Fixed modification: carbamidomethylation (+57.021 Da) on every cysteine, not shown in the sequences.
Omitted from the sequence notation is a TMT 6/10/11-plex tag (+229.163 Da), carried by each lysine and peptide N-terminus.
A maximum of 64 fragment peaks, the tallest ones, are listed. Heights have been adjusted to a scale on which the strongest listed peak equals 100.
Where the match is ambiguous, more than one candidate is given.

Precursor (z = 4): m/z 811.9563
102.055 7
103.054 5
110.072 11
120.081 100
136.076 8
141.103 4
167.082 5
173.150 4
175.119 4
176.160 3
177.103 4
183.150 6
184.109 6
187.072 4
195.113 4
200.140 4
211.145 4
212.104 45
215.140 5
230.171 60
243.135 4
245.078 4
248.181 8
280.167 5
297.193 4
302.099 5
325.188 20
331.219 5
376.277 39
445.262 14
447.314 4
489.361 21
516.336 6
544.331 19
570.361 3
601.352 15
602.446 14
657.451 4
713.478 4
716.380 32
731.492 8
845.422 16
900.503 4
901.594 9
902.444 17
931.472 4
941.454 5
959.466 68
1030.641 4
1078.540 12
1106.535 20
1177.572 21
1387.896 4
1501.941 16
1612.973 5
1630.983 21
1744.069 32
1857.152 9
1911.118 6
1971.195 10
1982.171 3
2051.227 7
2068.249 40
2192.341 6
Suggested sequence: TNVGDEGGFAPNILENKEGLELLK [0.99]
PTMs: only the fixed ones
Formula: C136[13C]12H241N32[15N]3O45
Calculated mass: 3243.7959 Da
Share of listed intensity explained: 87%
Bond coverage: 22 of 23
Measured neutral mass: 3243.796 Da
Residues whose order the peaks leave open: G19-L20
Explained peaks: 102.055 -> imm(E), 120.081 -> imm(F), 184.109 -> int. PN-CO, 187.072 -> int. EG, 212.104 -> int. PN, 215.140 -> int. LE-CO, 230.171 -> cleaved tag, 243.135 -> int. LE, 245.078 -> int. DE, 302.099 -> int. GDE, 325.188 -> int. PNI, 331.219 -> b1, 376.277 -> y1, 445.262 -> b2, 489.361 -> y2, 516.336 -> a3, 544.331 -> b3, 601.352 -> b4, 602.446 -> y3, 713.478 -> y4-H2O, 716.380 -> b5, 731.492 -> y4, 845.422 -> b6, 901.594 -> y6, 902.444 -> b7, 931.472 -> a8, 941.454 -> b8-H2O, 959.466 -> b8, 1030.641 -> y7, 1078.540 -> a9, 1106.535 -> b9, 1177.572 -> b10, 1387.896 -> y8, 1501.941 -> y9, 1612.973 -> y10-H2O, 1630.983 -> y10, 1744.069 -> y11, 1857.152 -> y12, 1971.195 -> y13, 2051.227 -> y14-NH3, 2068.249 -> y14

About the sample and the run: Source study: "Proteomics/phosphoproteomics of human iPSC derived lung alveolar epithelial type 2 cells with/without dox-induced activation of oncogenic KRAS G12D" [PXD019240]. organism=Homo sapiens. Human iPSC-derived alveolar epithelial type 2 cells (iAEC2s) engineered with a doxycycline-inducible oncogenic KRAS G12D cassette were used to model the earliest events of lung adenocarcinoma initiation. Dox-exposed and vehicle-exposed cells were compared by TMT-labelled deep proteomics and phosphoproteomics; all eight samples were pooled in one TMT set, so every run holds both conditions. The peptides come from proteins digested with trypsin. Spectrometer: Q Exactive HF-X. The peak lists were processed by MaxQuant, which moves fragments of known charge to their 1+ m/z.